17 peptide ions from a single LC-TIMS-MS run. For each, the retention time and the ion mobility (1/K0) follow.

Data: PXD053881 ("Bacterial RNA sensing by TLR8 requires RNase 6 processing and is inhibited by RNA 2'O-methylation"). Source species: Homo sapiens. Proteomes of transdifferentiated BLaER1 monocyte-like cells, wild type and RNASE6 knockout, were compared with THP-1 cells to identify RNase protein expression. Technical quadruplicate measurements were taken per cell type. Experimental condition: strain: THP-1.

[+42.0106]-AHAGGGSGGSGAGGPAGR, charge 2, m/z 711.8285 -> 1/K0 0.941, RT 6.5 min
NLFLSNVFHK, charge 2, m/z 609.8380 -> 1/K0 0.932, RT 64.6 min
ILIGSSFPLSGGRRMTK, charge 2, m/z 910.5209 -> 1/K0 1.195, RT 51.4 min
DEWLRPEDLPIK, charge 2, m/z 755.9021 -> 1/K0 1.007, RT 70.0 min
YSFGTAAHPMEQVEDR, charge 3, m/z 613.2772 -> 1/K0 0.856, RT 41.7 min
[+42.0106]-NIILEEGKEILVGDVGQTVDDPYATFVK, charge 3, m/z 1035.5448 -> 1/K0 1.039, RT 89.3 min
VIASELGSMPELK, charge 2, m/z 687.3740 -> 1/K0 1.005, RT 63.6 min
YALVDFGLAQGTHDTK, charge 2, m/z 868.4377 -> 1/K0 1.218, RT 63.0 min
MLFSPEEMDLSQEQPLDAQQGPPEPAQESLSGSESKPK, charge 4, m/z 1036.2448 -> 1/K0 1.109, RT 76.7 min
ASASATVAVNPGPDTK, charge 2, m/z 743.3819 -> 1/K0 1.005, RT 20.3 min
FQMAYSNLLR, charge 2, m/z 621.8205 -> 1/K0 0.955, RT 67.8 min
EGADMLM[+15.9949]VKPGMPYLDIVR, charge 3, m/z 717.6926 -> 1/K0 0.901, RT 79.3 min
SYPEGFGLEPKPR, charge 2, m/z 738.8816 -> 1/K0 1.062, RT 39.8 min
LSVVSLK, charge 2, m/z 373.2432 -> 1/K0 0.723, RT 34.8 min
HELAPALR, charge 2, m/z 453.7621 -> 1/K0 0.860, RT 13.9 min
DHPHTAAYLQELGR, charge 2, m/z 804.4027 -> 1/K0 1.022, RT 33.2 min
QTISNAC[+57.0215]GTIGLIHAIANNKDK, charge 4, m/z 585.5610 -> 1/K0 0.871, RT 60.7 min